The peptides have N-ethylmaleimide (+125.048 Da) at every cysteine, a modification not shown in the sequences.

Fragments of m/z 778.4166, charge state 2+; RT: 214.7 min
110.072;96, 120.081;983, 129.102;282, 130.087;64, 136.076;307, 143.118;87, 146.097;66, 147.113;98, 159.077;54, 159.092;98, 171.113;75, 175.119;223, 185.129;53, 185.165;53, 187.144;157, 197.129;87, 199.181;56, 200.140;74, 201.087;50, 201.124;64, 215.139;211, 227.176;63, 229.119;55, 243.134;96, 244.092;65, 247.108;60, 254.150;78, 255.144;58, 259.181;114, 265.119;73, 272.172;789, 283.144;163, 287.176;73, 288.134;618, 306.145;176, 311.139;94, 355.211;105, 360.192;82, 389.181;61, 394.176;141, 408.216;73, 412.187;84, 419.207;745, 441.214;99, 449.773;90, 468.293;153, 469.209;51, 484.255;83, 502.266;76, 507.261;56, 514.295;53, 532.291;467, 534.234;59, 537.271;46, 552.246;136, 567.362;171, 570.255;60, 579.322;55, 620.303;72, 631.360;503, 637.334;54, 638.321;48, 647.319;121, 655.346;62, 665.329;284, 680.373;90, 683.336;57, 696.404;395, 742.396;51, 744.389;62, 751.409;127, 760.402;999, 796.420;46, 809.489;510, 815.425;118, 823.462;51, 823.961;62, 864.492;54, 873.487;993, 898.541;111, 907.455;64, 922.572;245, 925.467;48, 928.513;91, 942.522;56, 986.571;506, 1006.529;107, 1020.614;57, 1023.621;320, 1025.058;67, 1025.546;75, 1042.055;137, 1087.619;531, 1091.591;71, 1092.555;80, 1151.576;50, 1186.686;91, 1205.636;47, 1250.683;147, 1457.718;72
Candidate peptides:
1. GTFYTLLEVLM(ox)PR, 99%
PTMs: oxidation on M11
Formula: C72H114N16O20S
Monoisotopic mass: 1554.8116 Da
Precursor error: +4.5 ppm
Cleavages seen: 11 of 12
Source protein: Lysine-specific demethylase 5 (Kdm5, Q9VMJ7)
Position in protein: 1224-1236
Measured neutral mass: 1554.819 Da
Stretches of unproven order: G1-T2
Matched peaks: F immonium (120.081), Y immonium (136.076), b2 (159.077), y1 (175.119), int TL-CO (187.144), int TL-H2O (197.129), int LL-CO (199.181), int EV-CO (201.124), int TL (215.139), int LL (227.176), int EV (229.119), int LE (243.134), int YT-H2O (247.108), y2-NH3 (255.144), int YT (265.119), y2 (272.172), int FY-CO (283.144), b3-H2O (288.134), b3 (306.145), int FY (311.139), y3-CH4SO (355.211), int VLM(ox) (360.192), int TFY-H2O (394.176), int TFY (412.187), y3 (419.207), a4 (441.214), y4-CH4SO (468.293), b4 (469.209), y4 (532.291), b5-H2O (552.246), y5-CH4SO (567.362), b5 (570.255), y5 (631.360), a6 (655.346), b6-H2O (665.329), b6 (683.336), y6-CH4SO (696.404), y6-H2O (742.396), y6 (760.402), b7 (796.420), y7-CH4SO (809.489), y7 (873.487), b8-H2O (907.455), y8-CH4SO (922.572), b8 (925.467), y8 (986.571), b9-H2O (1006.529), y9-CH4SO (1023.621), y9 (1087.619), y10-CH4SO (1186.686), y10 (1250.683)

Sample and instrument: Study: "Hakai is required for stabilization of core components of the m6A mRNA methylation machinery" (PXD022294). Taxon: Drosophila melanogaster. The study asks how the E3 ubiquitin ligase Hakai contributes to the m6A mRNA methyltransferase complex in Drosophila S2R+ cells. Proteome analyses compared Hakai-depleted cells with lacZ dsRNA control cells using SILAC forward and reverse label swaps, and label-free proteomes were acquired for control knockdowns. Recorded for this sample: strain: S2R+; material: cells; genotype: control knockdown (lacZ dsRNA). The enzyme used for digestion was trypsin. The mass spectrometer used was Q Exactive Plus, with HCD as the fragmentation method.